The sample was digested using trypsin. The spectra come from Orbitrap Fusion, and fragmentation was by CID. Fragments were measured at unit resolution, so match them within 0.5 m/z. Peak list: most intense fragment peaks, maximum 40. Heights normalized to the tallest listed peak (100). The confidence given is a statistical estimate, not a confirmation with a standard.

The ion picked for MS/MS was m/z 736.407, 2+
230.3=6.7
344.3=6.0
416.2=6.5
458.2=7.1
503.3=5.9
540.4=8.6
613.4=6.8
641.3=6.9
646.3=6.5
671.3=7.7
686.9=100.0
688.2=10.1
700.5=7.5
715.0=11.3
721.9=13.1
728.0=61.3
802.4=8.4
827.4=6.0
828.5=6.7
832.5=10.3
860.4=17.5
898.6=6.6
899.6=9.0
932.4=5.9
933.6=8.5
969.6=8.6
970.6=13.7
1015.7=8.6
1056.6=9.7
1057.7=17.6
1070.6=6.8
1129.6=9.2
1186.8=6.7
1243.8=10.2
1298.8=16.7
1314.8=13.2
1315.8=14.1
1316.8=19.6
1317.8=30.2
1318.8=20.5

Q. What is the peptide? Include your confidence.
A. (tmt)-GGPVTSVAASPSGR
Reliability: near certain

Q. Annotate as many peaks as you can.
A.
ion	m/z
y4	416.2
y5 +S	503.3
y10	932.4
b2 +(tmt)-GG	344.3
b4 +PV	540.4
b5 +T	641.3
b7 +SV	827.4
b8 +A	898.6
b9 +A	969.6
b10 +S	1056.6
a5	613.4
a6	700.5

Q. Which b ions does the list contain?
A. b2, b4, b5, b7, b8, b9 and b10.

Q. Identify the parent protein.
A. Clathrin heavy chain (PAPYR_3055, A0ABQ8UVL9), residues 486 to 499.

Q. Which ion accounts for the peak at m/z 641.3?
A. Ion b5 is the peak at m/z 641.3: the first 5 residues (GGPVT), charge 1+.

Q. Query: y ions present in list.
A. y4, y5 and y10.